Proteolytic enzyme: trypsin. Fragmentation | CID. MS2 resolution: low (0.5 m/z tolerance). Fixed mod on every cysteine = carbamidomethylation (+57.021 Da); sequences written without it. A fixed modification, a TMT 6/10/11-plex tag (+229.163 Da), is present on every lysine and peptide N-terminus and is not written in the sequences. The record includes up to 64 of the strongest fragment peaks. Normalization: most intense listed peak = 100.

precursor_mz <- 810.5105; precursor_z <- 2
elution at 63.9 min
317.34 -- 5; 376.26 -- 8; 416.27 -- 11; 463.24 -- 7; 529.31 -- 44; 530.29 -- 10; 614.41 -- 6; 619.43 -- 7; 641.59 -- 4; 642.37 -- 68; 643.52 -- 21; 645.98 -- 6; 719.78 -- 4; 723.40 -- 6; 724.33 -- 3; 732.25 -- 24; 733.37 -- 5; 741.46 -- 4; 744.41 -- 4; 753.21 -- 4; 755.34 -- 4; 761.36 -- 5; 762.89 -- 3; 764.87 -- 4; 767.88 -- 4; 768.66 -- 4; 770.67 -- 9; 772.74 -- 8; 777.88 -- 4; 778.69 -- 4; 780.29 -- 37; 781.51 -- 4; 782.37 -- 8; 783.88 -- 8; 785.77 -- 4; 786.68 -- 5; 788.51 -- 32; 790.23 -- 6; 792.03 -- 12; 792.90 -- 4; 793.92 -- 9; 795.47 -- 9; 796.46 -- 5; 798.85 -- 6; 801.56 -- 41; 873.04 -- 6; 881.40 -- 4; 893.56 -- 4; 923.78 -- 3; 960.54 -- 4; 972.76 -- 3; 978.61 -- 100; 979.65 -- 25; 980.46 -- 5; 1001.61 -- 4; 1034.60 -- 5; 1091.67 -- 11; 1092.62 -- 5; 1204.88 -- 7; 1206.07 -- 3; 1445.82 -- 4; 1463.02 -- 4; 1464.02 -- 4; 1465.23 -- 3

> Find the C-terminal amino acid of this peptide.
Lysine, written K.

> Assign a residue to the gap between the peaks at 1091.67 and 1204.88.
The distance between the peaks is 113.21, which fits the residue mass of leucine or isoleucine (L/I), 113.08.

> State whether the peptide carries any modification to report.
No modification to report.

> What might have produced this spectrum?
SVLIPVYGVSK
ID confidence: confident, 99%

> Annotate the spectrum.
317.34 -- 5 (b1); 376.26 -- 8 (y1); 416.27 -- 11 (b2); 463.24 -- 7 (y2); 529.31 -- 44 (b3); 530.29 -- 10 (b3 iso1); 614.41 -- 6 (a4); 619.43 -- 7 (y4); 641.59 -- 4 (?); 642.37 -- 68 (b4); 643.52 -- 21 (b4 iso1); 645.98 -- 6 (?); 719.78 -- 4 (?); 723.40 -- 6 (?); 724.33 -- 3 (?); 732.25 -- 24 (?); 733.37 -- 5 (?); 741.46 -- 4 (?); 744.41 -- 4 (?); 753.21 -- 4 (?); 755.34 -- 4 (?); 761.36 -- 5 (?); 762.89 -- 3 (?); 764.87 -- 4 (?); 767.88 -- 4 (?); 768.66 -- 4 (?); 770.67 -- 9 (?); 772.74 -- 8 (?); 777.88 -- 4 (?); 778.69 -- 4 (?); 780.29 -- 37 (?); 781.51 -- 4 (?); 782.37 -- 8 (y5); 783.88 -- 8 (?); 785.77 -- 4 (?); 786.68 -- 5 (?); 788.51 -- 32 (?); 790.23 -- 6 (?); 792.03 -- 12 (?); 792.90 -- 4 (?); 793.92 -- 9 (?); 795.47 -- 9 (?); 796.46 -- 5 (?); 798.85 -- 6 (?); 801.56 -- 41 (prec-H2O²⁺); 873.04 -- 6 (?); 881.40 -- 4 (?); 893.56 -- 4 (?); 923.78 -- 3 (?); 960.54 -- 4 (y7-H2O); 972.76 -- 3 (?); 978.61 -- 100 (y7); 979.65 -- 25 (y7 iso1); 980.46 -- 5 (?); 1001.61 -- 4 (b7); 1034.60 -- 5 (?); 1091.67 -- 11 (y8); 1092.62 -- 5 (y8 iso1); 1204.88 -- 7 (y9); 1206.07 -- 3 (y9 iso1); 1445.82 -- 4 (?); 1463.02 -- 4 (?); 1464.02 -- 4 (?); 1465.23 -- 3 (?)

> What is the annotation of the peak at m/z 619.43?
The ion at m/z 619.43 is y4, corresponding to the last 4 residues (GVSK), charge 1+.